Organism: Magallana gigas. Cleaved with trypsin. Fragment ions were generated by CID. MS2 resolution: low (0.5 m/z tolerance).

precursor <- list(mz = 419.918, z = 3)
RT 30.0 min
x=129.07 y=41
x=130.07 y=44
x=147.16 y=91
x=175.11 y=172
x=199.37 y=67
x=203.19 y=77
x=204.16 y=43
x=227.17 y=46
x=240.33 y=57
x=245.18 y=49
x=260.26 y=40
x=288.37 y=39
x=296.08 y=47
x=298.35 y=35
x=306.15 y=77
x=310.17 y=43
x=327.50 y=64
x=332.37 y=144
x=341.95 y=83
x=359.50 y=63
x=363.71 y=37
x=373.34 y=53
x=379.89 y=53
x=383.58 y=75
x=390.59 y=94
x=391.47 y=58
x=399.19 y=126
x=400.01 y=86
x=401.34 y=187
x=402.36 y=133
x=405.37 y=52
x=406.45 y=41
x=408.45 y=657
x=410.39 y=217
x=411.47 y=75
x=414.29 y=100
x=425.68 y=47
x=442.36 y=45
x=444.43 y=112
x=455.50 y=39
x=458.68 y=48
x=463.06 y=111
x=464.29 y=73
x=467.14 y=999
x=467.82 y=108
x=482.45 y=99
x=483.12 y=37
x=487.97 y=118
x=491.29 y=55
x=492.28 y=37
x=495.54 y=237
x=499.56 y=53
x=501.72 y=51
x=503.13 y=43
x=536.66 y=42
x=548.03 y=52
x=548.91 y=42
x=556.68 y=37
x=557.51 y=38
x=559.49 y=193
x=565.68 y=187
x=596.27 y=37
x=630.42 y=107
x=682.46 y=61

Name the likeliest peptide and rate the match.
* KKLEEADALLK: very high

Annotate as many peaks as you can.
mz,ion
147.16,y1
260.26,y2
373.34,y3
414.29,precursor-H2O(3+)
444.43,y4
482.45,b4-NH3
559.49,y5
565.68,y10(2+)
630.42,y6

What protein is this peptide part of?
Tim44-like domain-containing protein (A0A8W8IC51), residues 101 to 111 (other genes whose proteins hold it: 4).

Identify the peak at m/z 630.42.
m/z 630.42 is assigned as y6, that is, the last 6 residues (ADALLK), charge 1+.

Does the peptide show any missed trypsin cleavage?
2 skipped, after K1 and K2.